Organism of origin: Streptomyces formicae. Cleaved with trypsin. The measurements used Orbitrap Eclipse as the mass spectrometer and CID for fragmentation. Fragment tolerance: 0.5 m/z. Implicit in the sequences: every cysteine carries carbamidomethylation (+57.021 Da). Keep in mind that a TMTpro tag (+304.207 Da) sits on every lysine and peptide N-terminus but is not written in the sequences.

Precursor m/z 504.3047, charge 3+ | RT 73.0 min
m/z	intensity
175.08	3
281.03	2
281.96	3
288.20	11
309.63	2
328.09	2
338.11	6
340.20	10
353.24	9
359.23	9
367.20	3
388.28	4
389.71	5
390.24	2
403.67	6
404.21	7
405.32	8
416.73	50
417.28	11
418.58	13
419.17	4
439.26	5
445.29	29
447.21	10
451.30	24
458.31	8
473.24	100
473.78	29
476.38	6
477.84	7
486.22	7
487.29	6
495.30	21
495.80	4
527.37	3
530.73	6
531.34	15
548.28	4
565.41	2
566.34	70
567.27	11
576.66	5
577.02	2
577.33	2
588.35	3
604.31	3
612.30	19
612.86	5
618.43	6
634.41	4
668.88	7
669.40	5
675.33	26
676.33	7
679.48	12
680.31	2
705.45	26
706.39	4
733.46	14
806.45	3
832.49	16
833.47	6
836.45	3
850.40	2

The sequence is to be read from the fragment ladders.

The 3+ precursor ion, m/z 504.3047, has neutral mass 1509.892 Da.

Here is the y series, read from the C-terminus and starting from water plus a proton (19.018):
y1 451.30: +432.28 = K(+304.21)
y2 566.34: +115.04 = D
y3 679.48: +113.14 = L/I
Last y ion to MH+: 831.42 = a gap that this step does not resolve

The b series goes from the N-terminus, and its starting value is a proton (1.007):
b ion 604.31: +603.30 = a gap, perhaps L/I + W, after taking off the terminal +304.21
b ion 733.46: +129.15 = E
b ion 832.49: +99.03 = V
How far from the last b ion to MH+ minus water? 660.40 = a gap that this step does not resolve

Sequence with mass gaps: [gap 603.30]EVLDK. Any L could be I.

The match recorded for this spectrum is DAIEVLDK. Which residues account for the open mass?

603.30 Da is (+304.21)-DAI, whose residues add up to 603.355.
The peptide's calculated mass is 1509.890 Da.

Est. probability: 99%
What each peak is:
mz,ion
340.20,y3 2+
367.20,b4 2+
416.73,b5 2+
445.29,y5-H2O 2+
451.30,y1
473.78,b6 2+
566.34,y2
567.27,y2 isotope
604.31,b3
679.48,y3
680.31,y3 isotope
733.46,b4
832.49,b5
833.47,b5 isotope